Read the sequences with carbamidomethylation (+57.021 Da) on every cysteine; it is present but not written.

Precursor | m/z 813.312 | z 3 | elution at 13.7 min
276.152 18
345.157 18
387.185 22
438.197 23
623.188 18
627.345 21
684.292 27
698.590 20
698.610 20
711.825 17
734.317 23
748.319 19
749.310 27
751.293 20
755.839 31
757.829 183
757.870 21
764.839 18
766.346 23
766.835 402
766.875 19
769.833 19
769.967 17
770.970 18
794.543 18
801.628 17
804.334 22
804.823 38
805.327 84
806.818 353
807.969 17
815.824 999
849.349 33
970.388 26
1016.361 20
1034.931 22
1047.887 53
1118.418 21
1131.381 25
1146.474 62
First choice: MAAAGGGGGGGRY(ph)Y(ph)GGGS(ph)EGGRAPK
Assignment confidence: very low
Observed mass: 2436.914 Da
Fragment ions: 1118.418 -> y(23)++ | 345.157 -> b(4)

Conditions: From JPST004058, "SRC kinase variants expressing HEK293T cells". Sample organism: Homo sapiens. Proteins were subjected to digestion with trypsin.